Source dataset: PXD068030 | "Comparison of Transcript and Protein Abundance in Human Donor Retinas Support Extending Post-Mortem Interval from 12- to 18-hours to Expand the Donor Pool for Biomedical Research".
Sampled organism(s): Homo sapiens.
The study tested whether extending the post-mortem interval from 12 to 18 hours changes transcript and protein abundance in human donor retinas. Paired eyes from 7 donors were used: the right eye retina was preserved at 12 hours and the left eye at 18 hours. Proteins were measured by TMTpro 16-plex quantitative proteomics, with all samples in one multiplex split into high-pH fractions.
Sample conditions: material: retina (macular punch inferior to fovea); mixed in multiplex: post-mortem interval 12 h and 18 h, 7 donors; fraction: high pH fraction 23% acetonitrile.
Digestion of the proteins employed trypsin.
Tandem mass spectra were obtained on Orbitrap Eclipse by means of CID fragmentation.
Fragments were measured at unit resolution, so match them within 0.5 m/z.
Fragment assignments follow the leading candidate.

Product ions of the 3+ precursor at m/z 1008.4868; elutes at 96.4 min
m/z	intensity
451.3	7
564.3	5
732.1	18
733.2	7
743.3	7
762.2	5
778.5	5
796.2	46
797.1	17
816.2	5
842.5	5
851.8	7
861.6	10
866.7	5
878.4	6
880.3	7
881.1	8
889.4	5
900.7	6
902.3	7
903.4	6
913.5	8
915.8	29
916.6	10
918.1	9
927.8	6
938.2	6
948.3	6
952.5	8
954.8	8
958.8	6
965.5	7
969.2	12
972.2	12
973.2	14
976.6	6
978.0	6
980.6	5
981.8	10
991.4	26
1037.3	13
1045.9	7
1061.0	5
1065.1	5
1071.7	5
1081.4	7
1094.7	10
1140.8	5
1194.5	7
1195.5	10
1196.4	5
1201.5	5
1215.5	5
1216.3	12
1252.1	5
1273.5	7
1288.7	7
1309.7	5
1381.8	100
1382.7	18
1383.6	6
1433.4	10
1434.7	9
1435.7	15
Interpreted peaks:
796.2	b_11++
915.8	b_14++
732.1	b_10++
972.2	b_15++
1433.4	y_13+
913.5	a_5+
952.5	y_8+
1081.4	y_9+
880.3	b_13++
1194.5	y_10+
1309.7	y_23++
980.6	b_6-H2O+
778.5	b_4+
Interpretation: [TMTpro]-TVC[Carbamidomethyl]IYGHLDVQPAALEDGWDSEPF (confidence 0.90)
PTMs: a TMTpro tag on the N-terminus and carbamidomethylation on C3
Elemental formula: C130[13C]7H200N30[15N]2O43S
Theoretical neutral mass: 3022.4343 Da
Intensity explained: 25%
Protein's organism: Homo sapiens